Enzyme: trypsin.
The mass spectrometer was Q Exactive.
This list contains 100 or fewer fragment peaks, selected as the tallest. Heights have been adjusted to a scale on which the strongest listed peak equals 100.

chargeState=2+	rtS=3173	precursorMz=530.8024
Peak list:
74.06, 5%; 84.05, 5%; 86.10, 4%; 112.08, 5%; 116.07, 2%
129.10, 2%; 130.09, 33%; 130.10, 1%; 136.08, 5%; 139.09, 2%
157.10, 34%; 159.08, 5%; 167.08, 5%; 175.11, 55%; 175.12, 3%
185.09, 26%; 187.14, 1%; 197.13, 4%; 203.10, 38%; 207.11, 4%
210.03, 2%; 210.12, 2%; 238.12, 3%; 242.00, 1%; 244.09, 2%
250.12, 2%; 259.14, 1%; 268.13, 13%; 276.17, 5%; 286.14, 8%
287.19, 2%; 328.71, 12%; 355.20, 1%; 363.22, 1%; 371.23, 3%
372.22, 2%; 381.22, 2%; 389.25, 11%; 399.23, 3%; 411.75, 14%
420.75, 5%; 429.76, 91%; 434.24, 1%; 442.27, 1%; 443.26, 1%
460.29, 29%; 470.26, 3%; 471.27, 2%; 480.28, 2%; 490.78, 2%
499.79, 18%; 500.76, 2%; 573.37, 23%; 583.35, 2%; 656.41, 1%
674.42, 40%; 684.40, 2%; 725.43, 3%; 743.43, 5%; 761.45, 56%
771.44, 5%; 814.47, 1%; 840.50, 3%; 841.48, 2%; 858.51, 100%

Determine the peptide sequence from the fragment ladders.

Neutral mass 1059.590 Da (precursor m/z 530.8024, 2+).

y ions: C-terminus first, starting mass water plus a proton (19.018):
y1 175.12: +156.10 = R
y2 276.17: +101.05 = T
y3 389.25: +113.08 = L/I
y4 460.29: +71.04 = A
y5 573.37: +113.08 = L/I
y6 674.42: +101.05 = T
y7 761.45: +87.03 = S
y8 858.51: +97.06 = P
Intact peptide (MH+) less the final y ion: 202.09 = a gap consistent with A + M, or T + T

These singly charged ions give only part of the sequence: [gap 202.09]PSTLALTR. L is written for L/I.

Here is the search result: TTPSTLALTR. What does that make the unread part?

202.09 Da is TT, whose residues add up to 202.095.
The whole peptide comes to 1059.592 Da, against 1059.590 measured.

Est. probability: 99%
Matched peaks: a1 74.06 | immonium L/I 86.10 | a2 175.11 | y1 175.12 | b2-H2O 185.09 | b2 203.10 | y2-NH3 259.14 | TPS-H2O internal 268.13 | y2 276.17 | TPS internal 286.14 | y5++ 287.19 | y6-H2O++ 328.71 | y3 389.25 | PSTL internal 399.23 | y8-H2O++ 420.75 | y8++ 429.76 | y4-NH3 443.26 | y4 460.29 | PSTLA internal 470.26 | y9-H2O++ 471.27 | y9++ 480.28 | y5 573.37 | PSTLAL internal 583.35 | y6-H2O 656.41 | y6 674.42 | y7 761.45 | y8-H2O 840.50 | y8-NH3 841.48 | y8 858.51